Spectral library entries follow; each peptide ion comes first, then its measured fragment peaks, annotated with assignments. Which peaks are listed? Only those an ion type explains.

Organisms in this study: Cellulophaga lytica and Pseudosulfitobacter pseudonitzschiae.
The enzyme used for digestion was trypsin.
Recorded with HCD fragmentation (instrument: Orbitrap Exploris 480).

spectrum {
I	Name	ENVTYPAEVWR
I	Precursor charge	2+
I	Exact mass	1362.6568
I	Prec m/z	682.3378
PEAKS
102.055 / 39 [a(1)]
136.076 / 330 [Y immonium]
175.119 / 61 [y(1)]
226.083 / 129 [b(2)-H2O]
244.093 / 263 [b(2)]
265.119 / 49 [int(TY)]
325.150 / 56 [b(3)-H2O]
343.162 / 71 [b(3)]
379.204 / 69 [y(6)^2]
426.199 / 155 [b(4)-H2O]
460.269 / 45 [y(3)]
757.400 / 1000 [y(6)]
920.465 / 322 [y(7)]
1021.512 / 454 [y(8)]
1120.580 / 103 [y(9)]
}
P(correct): 0.99

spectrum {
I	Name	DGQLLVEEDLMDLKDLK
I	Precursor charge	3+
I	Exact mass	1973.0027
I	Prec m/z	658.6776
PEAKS
101.071 / 500 [Q immonium]
129.102 / 213 [y(1)-H2O]
145.061 / 141 [a(2)]
147.113 / 212 [y(1)]
173.056 / 289 [b(2)]
185.165 / 275 [int(LV-CO)]
186.087 / 112 [int(GQ)]
199.181 / 172 [int(LL-CO)]
201.123 / 213 [int(VE-CO)]
213.160 / 166 [int(LV)]
227.175 / 256 [int(LL)]
229.119 / 235 [int(VE)]
242.187 / 73 [y(2)-H2O]
260.197 / 502 [y(2)]
283.104 / 245 [b(3)-H2O]
301.115 / 1000 [b(3)]
342.203 / 71 [int(LVE)]
356.109 / 73 [int(EED-H2O)]
358.162 / 66 [int(VEE)]
374.120 / 65 [int(EED)]
375.224 / 107 [y(3)]
386.204 / 56 [a(4)]
396.187 / 72 [b(4)-H2O]
397.174 / 63 [b(4)-NH3]
414.199 / 308 [b(4)]
473.187 / 67 [int(VEED)]
503.317 / 136 [y(4)]
510.260 / 55 [b(5)-NH3]
527.283 / 108 [b(5)]
601.312 / 72 [y(10)-H2O^2]
610.315 / 151 [y(10)^2]
616.409 / 187 [y(5)]
665.834 / 196 [y(11)-H2O^2]
674.839 / 372 [y(11)^2]
724.371 / 667 [y(12)^2]
731.430 / 232 [y(6)]
780.914 / 483 [y(13)^2]
837.456 / 266 [y(14)^2]
862.469 / 337 [y(7)]
975.556 / 193 [y(8)]
1090.588 / 287 [y(9)]
1202.588 / 75 [y(10)-NH3]
1219.626 / 297 [y(10)]
1330.648 / 82 [y(11)-H2O]
1348.671 / 393 [y(11)]
1447.730 / 109 [y(12)]
}
P(correct): 0.99

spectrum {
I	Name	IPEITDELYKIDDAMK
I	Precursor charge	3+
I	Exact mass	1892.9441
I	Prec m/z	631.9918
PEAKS
104.053 / 56 [M immonium]
129.102 / 305 [y(1)-H2O]
130.086 / 79 [y(1)-NH3]
136.076 / 146 [Y immonium]
147.113 / 163 [y(1)]
183.149 / 74 [a(2)]
211.145 / 55 [b(2)]
278.155 / 53 [y(2)]
340.186 / 132 [b(3)]
349.191 / 119 [y(3)]
410.717 / 46 [y(7)^2]
464.221 / 59 [y(4)]
492.253 / 46 [y(8)^2]
556.262 / 67 [int(PEITD)]
579.248 / 55 [y(5)]
594.294 / 1000 [y(15)^3]
613.314 / 71 [y(10)^2]
670.822 / 49 [y(11)^2]
685.301 / 74 [int(PEITDE)]
692.325 / 196 [y(6)]
721.351 / 230 [y(12)^2]
777.891 / 316 [y(13)^2]
798.392 / 96 [b(7)]
820.425 / 162 [y(7)]
833.412 / 52 [y(14)-H2O^2]
833.909 / 62 [y(14)-NH3^2]
842.413 / 317 [y(14)^2]
890.939 / 290 [y(15)^2]
983.487 / 139 [y(8)]
1340.648 / 48 [y(11)]
1441.686 / 58 [y(12)]
}
P(correct): 0.99

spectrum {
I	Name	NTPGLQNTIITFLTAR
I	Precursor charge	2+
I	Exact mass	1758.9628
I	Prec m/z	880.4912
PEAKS
120.081 / 345 [F immonium]
155.081 / 68 [int(PG)]
188.103 / 82 [a(2)]
216.098 / 79 [b(2)]
268.165 / 88 [int(PGL)]
330.181 / 46 [y(3)-NH3]
347.205 / 71 [y(3)]
396.224 / 120 [int(PGLQ)]
460.288 / 46 [y(4)]
465.246 / 43 [b(5)-H2O]
510.267 / 51 [int(PGLQN)]
593.305 / 60 [b(6)-H2O]
594.292 / 41 [b(6)-NH3]
607.356 / 47 [y(5)]
708.405 / 168 [y(6)]
764.439 / 145 [y(14)-NH3^2]
772.945 / 1000 [y(14)^2]
821.491 / 244 [y(7)]
934.575 / 150 [y(8)]
1149.667 / 261 [y(10)]
1277.725 / 216 [y(11)]
1447.838 / 64 [y(13)]
1544.901 / 115 [y(14)]
}
P(correct): 0.99